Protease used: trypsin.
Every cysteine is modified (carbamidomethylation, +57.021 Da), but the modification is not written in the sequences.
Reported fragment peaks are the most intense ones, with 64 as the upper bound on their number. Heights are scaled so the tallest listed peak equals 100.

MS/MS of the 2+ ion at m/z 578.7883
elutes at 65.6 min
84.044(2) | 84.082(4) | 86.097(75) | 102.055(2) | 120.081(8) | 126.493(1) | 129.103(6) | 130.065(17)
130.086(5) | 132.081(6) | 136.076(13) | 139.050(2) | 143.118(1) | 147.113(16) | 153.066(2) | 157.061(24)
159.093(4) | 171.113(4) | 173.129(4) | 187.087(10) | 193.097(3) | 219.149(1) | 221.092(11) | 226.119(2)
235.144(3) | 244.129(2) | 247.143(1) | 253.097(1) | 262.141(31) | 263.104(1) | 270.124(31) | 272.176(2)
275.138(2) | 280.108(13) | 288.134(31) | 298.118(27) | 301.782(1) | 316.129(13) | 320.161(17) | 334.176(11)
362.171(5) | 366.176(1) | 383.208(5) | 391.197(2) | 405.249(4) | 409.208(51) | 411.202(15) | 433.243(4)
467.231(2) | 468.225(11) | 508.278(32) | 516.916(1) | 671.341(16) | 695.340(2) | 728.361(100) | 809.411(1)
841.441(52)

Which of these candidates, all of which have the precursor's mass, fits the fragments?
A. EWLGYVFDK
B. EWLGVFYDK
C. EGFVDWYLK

The peptide is EWLGYVFDK (A). The matched b and y ions number 8 for A, 6 for B and 1 for C.

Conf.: confident, 99%
Assigned peaks:
84.044  imm. E-H2O
84.082  imm. K-NH3
86.097  imm. L/I
102.055  a(1)
120.081  imm. F
129.103  y(1)-H2O
130.086  y(1)-NH3
136.076  imm. Y
143.118  internal LG-CO
147.113  y(1)
159.093  imm. W
171.113  internal LG
193.097  internal GY-CO
219.149  internal VF-CO
221.092  internal GY
244.129  y(2)-H2O
247.143  internal VF
262.141  y(2)
263.104  internal FD
288.134  a(2)
298.118  b(2)-H2O
316.129  b(2)
320.161  internal GYV
334.176  internal LGY
362.171  internal VFD
391.197  y(3)-H2O
409.208  y(3)
411.202  b(3)-H2O
433.243  internal LGYV
467.231  internal GYVF
468.225  b(4)-H2O
508.278  y(4)
671.341  y(5)
728.361  y(6)
841.441  y(7)